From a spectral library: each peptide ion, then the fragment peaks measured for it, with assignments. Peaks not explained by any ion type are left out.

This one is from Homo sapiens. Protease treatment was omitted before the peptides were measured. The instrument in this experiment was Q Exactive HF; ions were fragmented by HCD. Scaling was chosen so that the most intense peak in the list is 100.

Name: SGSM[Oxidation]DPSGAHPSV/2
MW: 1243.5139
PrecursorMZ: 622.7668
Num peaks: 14
110.072 97 immonium H
145.061 17 b2
214.082 21 b3-H2O
232.093 25 b3
302.171 55 y3
350.102 25 int. SM[Oxidation]D
361.117 24 b4-H2O
439.230 12 y4
450.210 46 int. PSGAH
494.156 21 b5
567.292 13 y6
654.323 13 y7
751.374 100 y8
866.401 37 y9
Reliability: 0.99

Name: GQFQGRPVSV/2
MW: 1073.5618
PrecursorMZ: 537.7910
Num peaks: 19
84.045 18 immonium Q-NH3
101.071 11 immonium Q
118.087 13 y1
120.081 38 immonium F
158.093 6 a2
169.061 48 b2-NH3
169.134 9 int. PV-CO
186.088 100 b2
197.129 10 int. PV
205.119 30 y2
276.134 10 int. QF
333.156 11 b3
401.240 7 y4
614.363 59 y6
674.336 8 b6
725.395 8 y7-NH3
742.423 33 y7
870.459 6 b8
889.490 50 y8
Reliability: 0.99

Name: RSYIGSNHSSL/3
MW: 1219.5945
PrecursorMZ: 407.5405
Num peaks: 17
86.097 100 immonium L/I
110.072 25 immonium H
112.088 5 immonium R-NH3
132.102 19 y1
136.076 37 immonium Y
225.098 5 int. HS
244.141 15 b2
379.210 56 a3
396.163 7 int. GSNH
458.225 6 b8++
492.294 8 a4
492.736 12 b9-H2O++
520.289 8 b4
577.310 5 b5
683.311 9 y7-H2O
701.323 17 y7
778.386 10 b7
Reliability: 0.99

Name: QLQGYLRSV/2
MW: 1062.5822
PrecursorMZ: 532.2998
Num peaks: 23
84.045 18 immonium Q-NH3
86.097 34 immonium L/I
101.072 38 a1
118.087 6 y1
136.076 13 immonium Y
205.119 6 y2
214.155 47 a2
224.140 31 b2-H2O
225.124 19 b2-NH3
242.150 19 b2
352.198 9 b3-H2O
353.182 26 b3-NH3
361.220 24 y3
402.723 24 y7-H2O++
410.204 17 b4-NH3
473.759 14 b8++
474.304 38 y4
523.294 83 prec-H2O++
637.368 16 y5
694.389 100 y6
805.423 24 y7-NH3
822.448 76 y7
935.533 7 y8
Reliability: 0.99